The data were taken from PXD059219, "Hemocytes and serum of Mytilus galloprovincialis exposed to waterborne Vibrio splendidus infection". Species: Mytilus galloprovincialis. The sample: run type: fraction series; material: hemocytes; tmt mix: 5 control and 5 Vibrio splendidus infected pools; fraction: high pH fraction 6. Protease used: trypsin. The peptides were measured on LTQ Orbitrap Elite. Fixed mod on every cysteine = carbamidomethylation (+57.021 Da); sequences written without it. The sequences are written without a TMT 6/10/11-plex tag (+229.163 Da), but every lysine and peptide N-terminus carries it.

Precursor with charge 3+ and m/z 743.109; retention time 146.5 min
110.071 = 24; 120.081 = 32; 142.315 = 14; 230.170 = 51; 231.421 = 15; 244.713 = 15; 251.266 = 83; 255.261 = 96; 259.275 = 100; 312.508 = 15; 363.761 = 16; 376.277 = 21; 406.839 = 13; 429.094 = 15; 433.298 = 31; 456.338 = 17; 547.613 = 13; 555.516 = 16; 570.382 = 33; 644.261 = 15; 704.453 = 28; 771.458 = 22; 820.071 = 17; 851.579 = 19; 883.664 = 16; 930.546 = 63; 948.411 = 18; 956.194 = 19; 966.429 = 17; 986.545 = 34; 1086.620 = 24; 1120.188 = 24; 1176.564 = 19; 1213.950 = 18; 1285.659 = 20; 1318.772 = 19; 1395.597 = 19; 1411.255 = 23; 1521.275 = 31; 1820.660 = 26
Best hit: ILNSNQSVVIPEGLTGK 99%
Modifications: only the fixed ones
Share of listed intensity explained: 27%
Cleavages seen: 8 of 16
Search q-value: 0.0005
Species: Mytilus galloprovincialis
Interpreted peaks: tag ion 230.170, y1 376.277, y2 433.298, b2 456.338, b3 570.382, y5 704.453, b5 771.458, y7 930.546, b7 986.545